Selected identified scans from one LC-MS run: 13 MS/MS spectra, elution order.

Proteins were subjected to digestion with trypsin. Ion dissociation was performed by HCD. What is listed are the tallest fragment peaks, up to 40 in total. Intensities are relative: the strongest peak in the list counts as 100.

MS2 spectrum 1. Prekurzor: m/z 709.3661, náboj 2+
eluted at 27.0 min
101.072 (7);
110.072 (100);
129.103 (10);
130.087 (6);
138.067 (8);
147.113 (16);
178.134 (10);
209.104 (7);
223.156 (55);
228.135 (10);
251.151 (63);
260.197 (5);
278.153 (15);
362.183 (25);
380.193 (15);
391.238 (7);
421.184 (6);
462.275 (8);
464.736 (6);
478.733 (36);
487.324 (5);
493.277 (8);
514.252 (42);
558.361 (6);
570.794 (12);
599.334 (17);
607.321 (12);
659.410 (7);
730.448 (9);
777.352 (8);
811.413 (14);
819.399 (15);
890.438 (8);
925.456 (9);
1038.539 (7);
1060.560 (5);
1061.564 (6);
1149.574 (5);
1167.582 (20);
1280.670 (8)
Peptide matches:
* HLEINPDHAIMK (confidence 99%)
Order not shown by the fragments: P6-D7
Annotation:
101.072 (7) unknown;
110.072 (100) immonium H;
129.103 (10) y(1)-H2O;
130.087 (6) y(1)-NH3;
138.067 (8) unknown;
147.113 (16) y(1);
178.134 (10) unknown;
209.104 (7) internal HA;
223.156 (55) a(2);
228.135 (10) unknown;
251.151 (63) b(2);
260.197 (5) unknown;
278.153 (15) y(2);
362.183 (25) b(3)-H2O;
380.193 (15) b(3);
391.238 (7) y(3);
421.184 (6) internal PDHA;
462.275 (8) y(4);
464.736 (6) unknown;
478.733 (36) b(8)++;
487.324 (5) unknown;
493.277 (8) b(4);
514.252 (42) b(9)++;
558.361 (6) unknown;
570.794 (12) b(10)++;
599.334 (17) y(5);
607.321 (12) b(5);
659.410 (7) unknown;
730.448 (9) unknown;
777.352 (8) unknown;
811.413 (14) y(7);
819.399 (15) b(7);
890.438 (8) unknown;
925.456 (9) y(8);
1038.539 (7) y(9);
1060.560 (5) unknown;
1061.564 (6) unknown;
1149.574 (5) y(10)-H2O;
1167.582 (20) y(10);
1280.670 (8) y(11)
Likely interfering peptide: LNQDSQATAGGILK (2+), giving 228.135 [b(2)]; 260.197 [y(2)]; 487.324 [y(5)]; 558.361 [y(6)]; 659.410 [y(7)]; 730.448 [y(8)]; 1060.560 [y(11)]

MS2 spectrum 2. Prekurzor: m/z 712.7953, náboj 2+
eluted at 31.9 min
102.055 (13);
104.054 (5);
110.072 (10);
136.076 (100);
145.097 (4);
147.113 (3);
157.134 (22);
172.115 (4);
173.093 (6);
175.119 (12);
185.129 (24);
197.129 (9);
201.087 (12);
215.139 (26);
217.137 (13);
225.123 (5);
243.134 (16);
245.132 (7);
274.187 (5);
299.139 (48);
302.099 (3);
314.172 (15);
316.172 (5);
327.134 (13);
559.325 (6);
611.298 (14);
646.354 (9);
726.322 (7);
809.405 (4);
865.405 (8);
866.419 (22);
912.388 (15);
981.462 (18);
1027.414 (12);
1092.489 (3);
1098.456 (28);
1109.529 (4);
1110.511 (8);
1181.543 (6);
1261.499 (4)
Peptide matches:
* YYADGEDAYAMR (confidence 99%)
Order not shown by the fragments: G5-E6, A8-M11
Annotation:
102.055 (13) immonium E;
104.054 (5) immonium M;
110.072 (10) unknown;
136.076 (100) immonium Y;
145.097 (4) unknown;
147.113 (3) unknown;
157.134 (22) unknown;
172.115 (4) unknown;
173.093 (6) unknown;
175.119 (12) y(1);
185.129 (24) unknown;
197.129 (9) unknown;
201.087 (12) unknown;
215.139 (26) unknown;
217.137 (13) unknown;
225.123 (5) unknown;
243.134 (16) unknown;
245.132 (7) unknown;
274.187 (5) unknown;
299.139 (48) a(2);
302.099 (3) internal DGE;
314.172 (15) unknown;
316.172 (5) unknown;
327.134 (13) b(2);
559.325 (6) unknown;
611.298 (14) y(5);
646.354 (9) unknown;
726.322 (7) y(6);
809.405 (4) unknown;
865.405 (8) unknown;
866.419 (22) unknown;
912.388 (15) y(8);
981.462 (18) unknown;
1027.414 (12) y(9);
1092.489 (3) unknown;
1098.456 (28) y(10);
1109.529 (4) unknown;
1110.511 (8) unknown;
1181.543 (6) unknown;
1261.499 (4) unknown

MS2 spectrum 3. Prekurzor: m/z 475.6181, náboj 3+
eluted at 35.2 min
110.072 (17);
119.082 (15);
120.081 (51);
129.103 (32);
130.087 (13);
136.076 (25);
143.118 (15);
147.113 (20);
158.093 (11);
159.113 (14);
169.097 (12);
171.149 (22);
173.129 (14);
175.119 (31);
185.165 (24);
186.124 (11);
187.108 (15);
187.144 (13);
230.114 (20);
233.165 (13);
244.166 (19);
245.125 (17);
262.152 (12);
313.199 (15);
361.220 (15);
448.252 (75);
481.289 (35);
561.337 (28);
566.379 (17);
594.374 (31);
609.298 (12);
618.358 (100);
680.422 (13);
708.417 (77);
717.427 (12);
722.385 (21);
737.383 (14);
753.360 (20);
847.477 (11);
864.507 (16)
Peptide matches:
* GVRPAINVGLSVSR (confidence 99%)
Order not shown by the fragments: G1-R3, P4-A5
Annotation:
110.072 (17) unknown;
119.082 (15) unknown;
120.081 (51) unknown;
129.103 (32) a(2);
130.087 (13) unknown;
136.076 (25) unknown;
143.118 (15) unknown;
147.113 (20) unknown;
158.093 (11) y(1)-NH3;
159.113 (14) internal SV-CO;
169.097 (12) internal PA;
171.149 (22) unknown;
173.129 (14) unknown;
175.119 (31) y(1);
185.165 (24) unknown;
186.124 (11) unknown;
187.108 (15) internal SV;
187.144 (13) unknown;
230.114 (20) unknown;
233.165 (13) unknown;
244.166 (19) unknown;
245.125 (17) y(2)-NH3;
262.152 (12) y(2);
313.199 (15) b(3);
361.220 (15) y(3);
448.252 (75) y(4);
481.289 (35) b(5);
561.337 (28) y(5);
566.379 (17) a(6);
594.374 (31) b(6);
609.298 (12) unknown;
618.358 (100) y(6);
680.422 (13) a(7);
708.417 (77) b(7);
717.427 (12) y(7);
722.385 (21) unknown;
737.383 (14) unknown;
753.360 (20) unknown;
847.477 (11) b(9)-NH3;
864.507 (16) b(9)

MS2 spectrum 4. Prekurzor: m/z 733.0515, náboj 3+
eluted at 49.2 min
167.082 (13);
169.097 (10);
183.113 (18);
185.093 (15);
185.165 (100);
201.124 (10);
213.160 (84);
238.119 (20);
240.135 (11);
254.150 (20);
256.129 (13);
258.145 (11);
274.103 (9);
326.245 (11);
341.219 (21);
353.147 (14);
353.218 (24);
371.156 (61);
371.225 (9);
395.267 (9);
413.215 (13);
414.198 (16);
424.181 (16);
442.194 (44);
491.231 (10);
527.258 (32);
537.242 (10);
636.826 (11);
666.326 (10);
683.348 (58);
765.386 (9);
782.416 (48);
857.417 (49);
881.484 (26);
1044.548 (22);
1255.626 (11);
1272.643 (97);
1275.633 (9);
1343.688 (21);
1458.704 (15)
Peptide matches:
* VIISAPSADAPMYVVGVNHEK (confidence 98%)
Order not shown by the fragments: V1-I2, S4-A5, P6-A8, P11-M12, G16-V17, H19-K21
Annotation:
167.082 (13) internal PS-H2O;
169.097 (10) internal AP;
183.113 (18) internal IS-H2O;
185.093 (15) internal PS;
185.165 (100) a(2);
201.124 (10) internal IS;
213.160 (84) b(2);
238.119 (20) internal SAP-H2O;
240.135 (11) unknown;
254.150 (20) unknown;
256.129 (13) internal SAP;
258.145 (11) y(2)-H2O;
274.103 (9) internal SAD;
326.245 (11) b(3);
341.219 (21) unknown;
353.147 (14) unknown;
353.218 (24) unknown;
371.156 (61) internal PSAD;
371.225 (9) unknown;
395.267 (9) b(4)-H2O;
413.215 (13) y(3);
414.198 (16) unknown;
424.181 (16) unknown;
442.194 (44) internal PSADA;
491.231 (10) internal PMYV;
527.258 (32) y(4);
537.242 (10) unknown;
636.826 (11) y(11)++;
666.326 (10) y(6)-NH3;
683.348 (58) y(6);
765.386 (9) unknown;
782.416 (48) y(7);
857.417 (49) y(16)++;
881.484 (26) y(8);
1044.548 (22) y(9);
1255.626 (11) y(11)-NH3;
1272.643 (97) y(11);
1275.633 (9) unknown;
1343.688 (21) y(12);
1458.704 (15) y(13)

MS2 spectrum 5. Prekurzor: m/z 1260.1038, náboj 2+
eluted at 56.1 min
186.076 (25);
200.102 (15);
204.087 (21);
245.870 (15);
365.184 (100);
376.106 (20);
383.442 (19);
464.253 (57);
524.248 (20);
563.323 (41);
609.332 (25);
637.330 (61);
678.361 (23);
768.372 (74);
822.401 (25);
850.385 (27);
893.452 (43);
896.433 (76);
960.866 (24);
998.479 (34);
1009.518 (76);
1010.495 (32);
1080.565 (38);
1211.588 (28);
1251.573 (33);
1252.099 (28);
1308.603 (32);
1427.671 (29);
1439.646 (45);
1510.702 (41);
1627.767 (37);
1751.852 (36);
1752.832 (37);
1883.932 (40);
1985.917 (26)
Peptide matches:
* LISGEHMGALAMSEAQAGSDVVSMK (confidence 99%)
Order not shown by the fragments: L1-H6, G8-A9, S13-E14, A15-Q16, G18-S19, S23-K25
Annotation:
186.076 (25) unknown;
200.102 (15) internal AQ;
204.087 (21) unknown;
245.870 (15) unknown;
365.184 (100) y(3);
376.106 (20) unknown;
383.442 (19) unknown;
464.253 (57) y(4);
524.248 (20) unknown;
563.323 (41) y(5);
609.332 (25) unknown;
637.330 (61) b(6);
678.361 (23) y(6);
768.372 (74) b(7);
822.401 (25) y(8);
850.385 (27) unknown;
893.452 (43) y(9);
896.433 (76) b(9);
960.866 (24) unknown;
998.479 (34) unknown;
1009.518 (76) b(10);
1010.495 (32) unknown;
1080.565 (38) b(11);
1211.588 (28) b(12);
1251.573 (33) precursor-NH3++;
1252.099 (28) unknown;
1308.603 (32) y(13);
1427.671 (29) b(14);
1439.646 (45) y(14);
1510.702 (41) y(15);
1627.767 (37) unknown;
1751.852 (36) y(18);
1752.832 (37) unknown;
1883.932 (40) unknown;
1985.917 (26) unknown

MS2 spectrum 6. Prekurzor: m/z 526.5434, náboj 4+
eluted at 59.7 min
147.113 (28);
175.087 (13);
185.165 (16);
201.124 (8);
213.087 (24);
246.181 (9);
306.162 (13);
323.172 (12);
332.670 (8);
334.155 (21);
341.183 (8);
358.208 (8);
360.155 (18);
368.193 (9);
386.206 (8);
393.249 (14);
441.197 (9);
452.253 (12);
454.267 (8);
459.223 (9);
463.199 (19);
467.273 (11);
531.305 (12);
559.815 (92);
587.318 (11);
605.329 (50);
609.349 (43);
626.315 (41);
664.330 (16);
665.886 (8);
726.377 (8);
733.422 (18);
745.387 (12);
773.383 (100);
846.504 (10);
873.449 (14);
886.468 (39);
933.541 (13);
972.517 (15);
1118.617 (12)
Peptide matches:
* KPDIDGFLVGGASLKPDFVK (confidence 99%)
Order not shown by the fragments: K1-D3, D5-G6, G11-A12, P16-D17
Annotation:
147.113 (28) y(1);
175.087 (13) unknown;
185.165 (16) unknown;
201.124 (8) internal SL;
213.087 (24) internal PD;
246.181 (9) y(2);
306.162 (13) unknown;
323.172 (12) b(3)-H2O;
332.670 (8) unknown;
334.155 (21) unknown;
341.183 (8) b(3);
358.208 (8) y(6)-H2O++;
360.155 (18) internal PDF;
368.193 (9) unknown;
386.206 (8) unknown;
393.249 (14) y(3);
441.197 (9) internal PDID;
452.253 (12) unknown;
454.267 (8) b(4);
459.223 (9) internal PDFV;
463.199 (19) unknown;
467.273 (11) y(8)++;
531.305 (12) y(10)++;
559.815 (92) y(11)++;
587.318 (11) y(5)-H2O;
605.329 (50) y(5);
609.349 (43) y(12)++;
626.315 (41) b(6);
664.330 (16) unknown;
665.886 (8) y(13)++;
726.377 (8) unknown;
733.422 (18) y(6);
745.387 (12) a(7);
773.383 (100) b(7);
846.504 (10) y(7);
873.449 (14) unknown;
886.468 (39) b(8);
933.541 (13) y(8);
972.517 (15) unknown;
1118.617 (12) y(11)

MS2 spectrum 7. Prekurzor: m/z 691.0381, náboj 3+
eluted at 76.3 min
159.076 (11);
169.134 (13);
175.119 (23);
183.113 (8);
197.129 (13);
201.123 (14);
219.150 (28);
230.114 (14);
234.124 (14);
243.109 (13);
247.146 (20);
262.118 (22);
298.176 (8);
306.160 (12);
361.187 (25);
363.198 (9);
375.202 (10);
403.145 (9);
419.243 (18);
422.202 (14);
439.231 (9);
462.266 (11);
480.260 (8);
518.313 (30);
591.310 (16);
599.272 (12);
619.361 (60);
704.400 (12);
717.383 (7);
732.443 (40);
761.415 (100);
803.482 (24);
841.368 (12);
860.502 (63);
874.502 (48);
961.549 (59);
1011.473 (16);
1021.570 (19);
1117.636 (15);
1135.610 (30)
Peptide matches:
* AGNPVTADDIGVTGALTVLMR (confidence 99%)
Order not shown by the fragments: A1-N3, P4-V5, T6-D9
Annotation:
159.076 (11) internal TG;
169.134 (13) internal PV-CO;
175.119 (23) y(1);
183.113 (8) internal VT-H2O;
197.129 (13) internal PV;
201.123 (14) internal VT;
219.150 (28) unknown;
230.114 (14) internal TGA;
234.124 (14) unknown;
243.109 (13) b(3);
247.146 (20) unknown;
262.118 (22) unknown;
298.176 (8) internal PVT;
306.160 (12) y(2);
361.187 (25) unknown;
363.198 (9) unknown;
375.202 (10) unknown;
403.145 (9) internal TADD;
419.243 (18) y(3);
422.202 (14) b(5)-NH3;
439.231 (9) b(5);
462.266 (11) unknown;
480.260 (8) unknown;
518.313 (30) y(4);
591.310 (16) unknown;
599.272 (12) internal PVTADD;
619.361 (60) y(5);
704.400 (12) unknown;
717.383 (7) unknown;
732.443 (40) y(6);
761.415 (100) unknown;
803.482 (24) y(7);
841.368 (12) b(9);
860.502 (63) y(8);
874.502 (48) unknown;
961.549 (59) y(9);
1011.473 (16) b(11);
1021.570 (19) unknown;
1117.636 (15) y(11);
1135.610 (30) unknown

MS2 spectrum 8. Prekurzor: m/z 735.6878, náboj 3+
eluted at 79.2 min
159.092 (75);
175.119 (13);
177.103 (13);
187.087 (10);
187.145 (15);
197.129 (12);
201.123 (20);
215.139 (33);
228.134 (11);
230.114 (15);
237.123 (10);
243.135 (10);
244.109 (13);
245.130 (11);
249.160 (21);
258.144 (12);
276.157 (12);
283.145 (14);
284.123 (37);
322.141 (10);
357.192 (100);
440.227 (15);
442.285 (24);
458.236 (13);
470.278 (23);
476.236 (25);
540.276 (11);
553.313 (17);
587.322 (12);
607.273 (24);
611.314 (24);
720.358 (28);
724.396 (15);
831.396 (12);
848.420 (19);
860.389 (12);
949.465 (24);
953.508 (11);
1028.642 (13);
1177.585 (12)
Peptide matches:
* LYDTYGFPADLTQLMAEEK (confidence 90%)
Order not shown by the fragments: L1-F7, P8-A9, D10-L11, A16-E17, E18-K19
Annotation:
159.092 (75) unknown;
175.119 (13) unknown;
177.103 (13) unknown;
187.087 (10) unknown;
187.145 (15) unknown;
197.129 (12) unknown;
201.123 (20) unknown;
215.139 (33) unknown;
228.134 (11) unknown;
230.114 (15) unknown;
237.123 (10) unknown;
243.135 (10) unknown;
244.109 (13) unknown;
245.130 (11) unknown;
249.160 (21) a(2);
258.144 (12) y(2)-H2O;
276.157 (12) y(2);
283.145 (14) unknown;
284.123 (37) internal PAD;
322.141 (10) internal TYG;
357.192 (100) unknown;
440.227 (15) unknown;
442.285 (24) unknown;
458.236 (13) unknown;
470.278 (23) unknown;
476.236 (25) y(4);
540.276 (11) unknown;
553.313 (17) unknown;
587.322 (12) unknown;
607.273 (24) y(5);
611.314 (24) unknown;
720.358 (28) y(6);
724.396 (15) unknown;
831.396 (12) y(7)-NH3;
848.420 (19) y(7);
860.389 (12) b(7);
949.465 (24) y(8);
953.508 (11) unknown;
1028.642 (13) unknown;
1177.585 (12) y(10)

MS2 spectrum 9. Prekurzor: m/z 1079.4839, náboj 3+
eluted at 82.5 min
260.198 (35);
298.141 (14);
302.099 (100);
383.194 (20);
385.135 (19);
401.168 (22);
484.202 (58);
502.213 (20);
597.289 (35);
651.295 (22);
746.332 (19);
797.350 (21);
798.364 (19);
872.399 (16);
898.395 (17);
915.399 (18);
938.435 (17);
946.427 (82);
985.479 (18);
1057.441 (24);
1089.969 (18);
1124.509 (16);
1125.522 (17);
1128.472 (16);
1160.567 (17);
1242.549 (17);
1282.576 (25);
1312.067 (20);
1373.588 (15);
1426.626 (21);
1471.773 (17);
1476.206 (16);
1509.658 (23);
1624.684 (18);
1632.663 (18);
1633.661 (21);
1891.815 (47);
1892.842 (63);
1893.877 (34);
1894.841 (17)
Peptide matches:
* DADVTIMNEAGLDPGIDHMLAMEC[+57.0215]FDDIK (confidence 90%)
Order not shown by the fragments: D1-D3, I6-M7, N8-E9, A10-D13, P14-I16, H18-L20, M22-E23, C24-D27, I28-K29
Annotation:
260.198 (35) y(2);
298.141 (14) unknown;
302.099 (100) b(3);
383.194 (20) internal GLDP;
385.135 (19) unknown;
401.168 (22) b(4);
484.202 (58) b(5)-H2O;
502.213 (20) b(5);
597.289 (35) b(6)-H2O;
651.295 (22) internal PGIDHM;
746.332 (19) b(7);
797.350 (21) y(6);
798.364 (19) unknown;
872.399 (16) unknown;
898.395 (17) unknown;
915.399 (18) unknown;
938.435 (17) unknown;
946.427 (82) y(16)++;
985.479 (18) unknown;
1057.441 (24) y(8);
1089.969 (18) unknown;
1124.509 (16) y(20)++;
1125.522 (17) unknown;
1128.472 (16) y(9);
1160.567 (17) unknown;
1242.549 (17) unknown;
1282.576 (25) unknown;
1312.067 (20) unknown;
1373.588 (15) unknown;
1426.626 (21) unknown;
1471.773 (17) unknown;
1476.206 (16) unknown;
1509.658 (23) y(12);
1624.684 (18) y(13);
1632.663 (18) unknown;
1633.661 (21) unknown;
1891.815 (47) unknown;
1892.842 (63) unknown;
1893.877 (34) unknown;
1894.841 (17) unknown

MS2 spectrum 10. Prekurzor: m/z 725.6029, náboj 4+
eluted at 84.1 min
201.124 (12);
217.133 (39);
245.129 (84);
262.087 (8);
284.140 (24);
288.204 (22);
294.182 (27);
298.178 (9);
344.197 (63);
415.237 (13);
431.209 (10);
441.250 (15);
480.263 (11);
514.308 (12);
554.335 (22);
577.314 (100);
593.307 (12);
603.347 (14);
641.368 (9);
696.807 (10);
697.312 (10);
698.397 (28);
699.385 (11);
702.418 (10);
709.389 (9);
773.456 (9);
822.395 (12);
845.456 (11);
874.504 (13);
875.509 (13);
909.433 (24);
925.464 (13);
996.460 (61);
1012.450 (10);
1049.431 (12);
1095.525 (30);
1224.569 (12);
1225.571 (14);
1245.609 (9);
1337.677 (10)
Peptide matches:
* AVPFVPISGFNGDNM[+15.9949]LEVSSNMPWFK (confidence 90%)
Order not shown by the fragments: A1-F4, P6-M15, N21-M22, F25-K26
Annotation:
201.124 (12) unknown;
217.133 (39) unknown;
245.129 (84) unknown;
262.087 (8) unknown;
284.140 (24) unknown;
288.204 (22) unknown;
294.182 (27) y(2);
298.178 (9) internal PIS;
344.197 (63) internal VPF;
415.237 (13) b(4);
431.209 (10) internal PWF;
441.250 (15) internal PFVP;
480.263 (11) y(3);
514.308 (12) b(5);
554.335 (22) internal PFVPI;
577.314 (100) y(4);
593.307 (12) unknown;
603.347 (14) unknown;
641.368 (9) internal PFVPIS;
696.807 (10) unknown;
697.312 (10) unknown;
698.397 (28) unknown;
699.385 (11) unknown;
702.418 (10) unknown;
709.389 (9) unknown;
773.456 (9) unknown;
822.395 (12) y(6);
845.456 (11) unknown;
874.504 (13) unknown;
875.509 (13) unknown;
909.433 (24) y(7);
925.464 (13) unknown;
996.460 (61) y(8);
1012.450 (10) unknown;
1049.431 (12) unknown;
1095.525 (30) y(9);
1224.569 (12) y(10);
1225.571 (14) y(10) 13C;
1245.609 (9) unknown;
1337.677 (10) y(11)

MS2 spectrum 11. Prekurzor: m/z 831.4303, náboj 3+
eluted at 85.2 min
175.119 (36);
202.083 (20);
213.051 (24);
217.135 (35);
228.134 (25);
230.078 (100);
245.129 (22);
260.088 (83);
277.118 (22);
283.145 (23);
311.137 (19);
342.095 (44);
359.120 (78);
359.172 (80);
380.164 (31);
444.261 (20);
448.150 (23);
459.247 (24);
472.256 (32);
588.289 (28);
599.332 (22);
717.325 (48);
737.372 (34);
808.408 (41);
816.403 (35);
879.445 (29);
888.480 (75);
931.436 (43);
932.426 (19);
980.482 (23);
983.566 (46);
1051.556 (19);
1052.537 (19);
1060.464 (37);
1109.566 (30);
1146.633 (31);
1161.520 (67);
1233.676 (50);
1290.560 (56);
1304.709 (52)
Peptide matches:
* SGDMGLGVPFNLASYGLLTHMIAK (confidence 90%)
Order not shown by the fragments: S1-D3, M4-G5, L6-V8, P9-L12, G16-T19, H20-K24
Annotation:
175.119 (36) unknown;
202.083 (20) unknown;
213.051 (24) unknown;
217.135 (35) unknown;
228.134 (25) internal GLG;
230.078 (100) unknown;
245.129 (22) unknown;
260.088 (83) b(3);
277.118 (22) unknown;
283.145 (23) unknown;
311.137 (19) unknown;
342.095 (44) unknown;
359.120 (78) unknown;
359.172 (80) internal PFN;
380.164 (31) unknown;
444.261 (20) y(4)-H2O;
448.150 (23) b(5);
459.247 (24) unknown;
472.256 (32) internal PFNL;
588.289 (28) unknown;
599.332 (22) y(5);
717.325 (48) b(8);
737.372 (34) unknown;
808.408 (41) unknown;
816.403 (35) unknown;
879.445 (29) unknown;
888.480 (75) y(16)++;
931.436 (43) unknown;
932.426 (19) unknown;
980.482 (23) unknown;
983.566 (46) y(9);
1051.556 (19) unknown;
1052.537 (19) unknown;
1060.464 (37) unknown;
1109.566 (30) unknown;
1146.633 (31) y(10);
1161.520 (67) unknown;
1233.676 (50) y(11);
1290.560 (56) unknown;
1304.709 (52) y(12)

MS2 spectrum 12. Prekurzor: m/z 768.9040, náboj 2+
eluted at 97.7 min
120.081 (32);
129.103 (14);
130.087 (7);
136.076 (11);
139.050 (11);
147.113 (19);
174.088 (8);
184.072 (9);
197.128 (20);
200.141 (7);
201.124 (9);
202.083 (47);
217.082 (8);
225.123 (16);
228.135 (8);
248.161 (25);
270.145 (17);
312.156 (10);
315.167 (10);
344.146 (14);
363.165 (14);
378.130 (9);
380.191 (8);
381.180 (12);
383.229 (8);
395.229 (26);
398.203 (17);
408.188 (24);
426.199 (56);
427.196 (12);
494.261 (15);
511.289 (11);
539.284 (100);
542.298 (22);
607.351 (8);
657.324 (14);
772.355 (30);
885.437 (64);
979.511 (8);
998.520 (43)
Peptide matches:
* [-17.0265]-QLSNLLLDDFFTK (confidence 99%)
Order not shown by the fragments: Q1-L2
Annotation:
120.081 (32) immonium F;
129.103 (14) y(1)-H2O;
130.087 (7) y(1)-NH3;
136.076 (11) unknown;
139.050 (11) unknown;
147.113 (19) y(1);
174.088 (8) internal SN-CO;
184.072 (9) internal SN-H2O;
197.128 (20) a(2);
200.141 (7) internal NL-CO;
201.124 (9) internal LS;
202.083 (47) internal SN;
217.082 (8) unknown;
225.123 (16) b(2);
228.135 (8) internal NL;
248.161 (25) y(2);
270.145 (17) unknown;
312.156 (10) b(3);
315.167 (10) internal LSN;
344.146 (14) internal LDD;
363.165 (14) unknown;
378.130 (9) internal DDF;
380.191 (8) unknown;
381.180 (12) unknown;
383.229 (8) unknown;
395.229 (26) y(3);
398.203 (17) a(4);
408.188 (24) b(4)-H2O;
426.199 (56) b(4);
427.196 (12) unknown;
494.261 (15) unknown;
511.289 (11) a(5);
539.284 (100) b(5);
542.298 (22) y(4);
607.351 (8) unknown;
657.324 (14) y(5);
772.355 (30) y(6);
885.437 (64) y(7);
979.511 (8) unknown;
998.520 (43) y(8)

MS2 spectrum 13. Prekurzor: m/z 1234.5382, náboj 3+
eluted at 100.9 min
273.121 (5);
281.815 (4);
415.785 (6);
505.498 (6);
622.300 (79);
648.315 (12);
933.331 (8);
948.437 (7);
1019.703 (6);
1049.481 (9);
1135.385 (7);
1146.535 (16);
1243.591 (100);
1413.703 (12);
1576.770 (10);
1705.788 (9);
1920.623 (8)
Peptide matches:
* DAGDDEAQMIDETFC[+57.0215]NALEYGLPPTGGWGMGIDR (confidence 90%)
Order not shown by the fragments: D1-M9, I10-L18, G21-L22, G26-W28, G29-R34
Annotation:
273.121 (5) y(2)-NH3;
281.815 (4) unknown;
415.785 (6) unknown;
505.498 (6) unknown;
622.300 (79) y(12)++;
648.315 (12) y(6);
933.331 (8) b(9);
948.437 (7) y(9);
1019.703 (6) unknown;
1049.481 (9) y(10);
1135.385 (7) unknown;
1146.535 (16) y(11);
1243.591 (100) y(12);
1413.703 (12) y(14);
1576.770 (10) y(15);
1705.788 (9) y(16);
1920.623 (8) unknown